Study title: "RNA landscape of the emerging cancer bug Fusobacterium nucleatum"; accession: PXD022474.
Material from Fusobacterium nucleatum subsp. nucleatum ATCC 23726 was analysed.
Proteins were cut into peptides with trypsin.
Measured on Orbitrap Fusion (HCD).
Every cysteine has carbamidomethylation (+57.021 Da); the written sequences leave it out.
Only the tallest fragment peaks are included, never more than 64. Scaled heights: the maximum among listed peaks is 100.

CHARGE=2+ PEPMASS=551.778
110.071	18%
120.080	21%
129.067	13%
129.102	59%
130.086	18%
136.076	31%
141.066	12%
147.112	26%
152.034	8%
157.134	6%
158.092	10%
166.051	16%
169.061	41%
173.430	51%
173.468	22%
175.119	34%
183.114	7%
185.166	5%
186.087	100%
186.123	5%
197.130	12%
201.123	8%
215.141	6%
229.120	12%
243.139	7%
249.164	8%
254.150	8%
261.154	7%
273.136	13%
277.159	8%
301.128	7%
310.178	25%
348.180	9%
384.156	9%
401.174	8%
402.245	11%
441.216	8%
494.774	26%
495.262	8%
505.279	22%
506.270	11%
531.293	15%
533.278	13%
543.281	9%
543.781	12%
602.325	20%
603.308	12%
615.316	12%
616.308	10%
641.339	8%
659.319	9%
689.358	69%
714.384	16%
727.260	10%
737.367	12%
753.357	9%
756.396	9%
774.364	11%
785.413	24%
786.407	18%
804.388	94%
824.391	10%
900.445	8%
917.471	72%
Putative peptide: GQIDSAENLR, probability 0.99
Monoisotopic mass: 1101.5415 Da | Explained intensity: 39% | Protein match: Histidine ammonia-lyase (hutH, D5RDB9) | Protein positions: 250-259 | Taxon: Fusobacterium nucleatum | Observed mass: 1101.541 Da | Order not shown by the fragments: G1-Q2, N8-L9
Peaks accounted for: {"186.087": "b2", "804.388": "y7", "917.471": "y8", "689.358": "y6", "169.061": "b2-NH3", "175.119": "y1", "602.325": "y5", "531.293": "y4", "402.245": "y3", "158.092": "a2", "900.445": "y8-NH3"}